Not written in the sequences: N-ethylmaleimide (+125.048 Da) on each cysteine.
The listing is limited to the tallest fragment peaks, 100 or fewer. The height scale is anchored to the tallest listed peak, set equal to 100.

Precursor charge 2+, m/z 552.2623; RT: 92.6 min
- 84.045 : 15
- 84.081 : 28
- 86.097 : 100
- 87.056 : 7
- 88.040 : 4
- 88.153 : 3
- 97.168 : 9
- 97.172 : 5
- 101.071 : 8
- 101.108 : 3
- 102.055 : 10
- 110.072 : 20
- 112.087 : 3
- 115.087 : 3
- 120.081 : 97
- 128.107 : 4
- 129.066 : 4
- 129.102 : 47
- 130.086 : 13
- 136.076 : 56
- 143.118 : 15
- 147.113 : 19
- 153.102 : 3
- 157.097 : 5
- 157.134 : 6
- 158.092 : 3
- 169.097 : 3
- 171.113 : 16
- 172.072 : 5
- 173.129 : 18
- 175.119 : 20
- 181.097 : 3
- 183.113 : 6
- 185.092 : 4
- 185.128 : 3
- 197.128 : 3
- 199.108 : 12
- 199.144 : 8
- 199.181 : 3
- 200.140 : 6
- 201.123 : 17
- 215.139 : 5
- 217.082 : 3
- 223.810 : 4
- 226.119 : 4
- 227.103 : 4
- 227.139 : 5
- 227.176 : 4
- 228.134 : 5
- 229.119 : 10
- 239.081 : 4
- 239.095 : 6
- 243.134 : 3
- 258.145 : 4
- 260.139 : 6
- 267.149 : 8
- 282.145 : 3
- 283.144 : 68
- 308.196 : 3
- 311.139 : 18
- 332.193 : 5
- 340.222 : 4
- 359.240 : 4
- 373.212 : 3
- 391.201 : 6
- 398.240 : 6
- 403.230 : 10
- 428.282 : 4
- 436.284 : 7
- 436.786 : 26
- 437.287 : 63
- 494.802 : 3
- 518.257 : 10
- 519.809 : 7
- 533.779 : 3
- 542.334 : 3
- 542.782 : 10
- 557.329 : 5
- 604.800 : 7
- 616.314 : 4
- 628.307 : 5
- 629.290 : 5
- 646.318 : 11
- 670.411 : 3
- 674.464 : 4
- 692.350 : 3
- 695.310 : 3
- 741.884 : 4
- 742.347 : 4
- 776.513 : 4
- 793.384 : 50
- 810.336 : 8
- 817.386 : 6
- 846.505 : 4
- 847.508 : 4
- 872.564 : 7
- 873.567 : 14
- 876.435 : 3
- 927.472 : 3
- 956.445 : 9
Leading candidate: FYFQDAGQK (confidence 99%)
PTMs: none
Elemental formula: C52H70N12O15
Precursor mass error: +1.5 ppm
Backbone bonds with an ion: 7 of 8
Precursor neutral mass: 1102.510 Da
Interpreted peaks:
ion	m/z
Imm-Q-17	84.05
Imm-K-17	84.08
Imm-D	88.04
Imm-Q	101.07
Imm-K	101.11
Imm-F	120.08
y1-18	129.10
y1-17	130.09
Imm-Y	136.08
y1	147.11
y2-17	258.15
a2	283.14
b2	311.14
y3	332.19
y4	403.23
y5	518.26
y6-18	628.31
y6-17	629.29
y6	646.32
y7	793.38
y8	956.45

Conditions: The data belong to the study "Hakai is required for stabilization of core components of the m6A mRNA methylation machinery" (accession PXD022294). The sample derives from Drosophila melanogaster. Sample conditions: strain: S2R+; material: cells; genotype: control knockdown (lacZ dsRNA). The digesting enzyme was trypsin. Measured on Q Exactive Plus (HCD).